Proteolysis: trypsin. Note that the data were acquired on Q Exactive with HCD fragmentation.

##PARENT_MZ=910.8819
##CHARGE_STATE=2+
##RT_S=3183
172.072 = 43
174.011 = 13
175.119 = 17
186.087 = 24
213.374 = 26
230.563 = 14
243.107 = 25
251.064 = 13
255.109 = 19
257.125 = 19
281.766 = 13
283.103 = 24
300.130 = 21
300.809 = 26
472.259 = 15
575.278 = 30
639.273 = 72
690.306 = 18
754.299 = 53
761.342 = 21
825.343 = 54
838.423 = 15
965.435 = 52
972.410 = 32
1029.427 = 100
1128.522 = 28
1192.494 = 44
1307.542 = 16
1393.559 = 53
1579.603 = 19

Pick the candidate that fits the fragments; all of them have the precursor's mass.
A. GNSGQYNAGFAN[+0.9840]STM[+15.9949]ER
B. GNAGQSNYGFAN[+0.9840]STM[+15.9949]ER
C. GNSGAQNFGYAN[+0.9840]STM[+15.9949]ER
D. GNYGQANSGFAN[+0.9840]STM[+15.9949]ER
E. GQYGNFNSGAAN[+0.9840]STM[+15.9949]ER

B
Number of matched b and y ions: 7 for A, 11 for B, 6 for C, 7 for D and 5 for E.

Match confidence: 99%
Interpreted peaks:
y1	175.119
y5	639.273
y6	754.299
y7	825.343
y8	972.410
y9	1029.427
y10	1192.494
y12	1393.559
b2	172.072
b3	243.107
b4	300.130
y5-CH4SO	575.278
y6-CH4SO	690.306
y7-CH4SO	761.342
y9-CH4SO	965.435
b4-NH3	283.103
internal NA	186.087
internal AGQ	257.125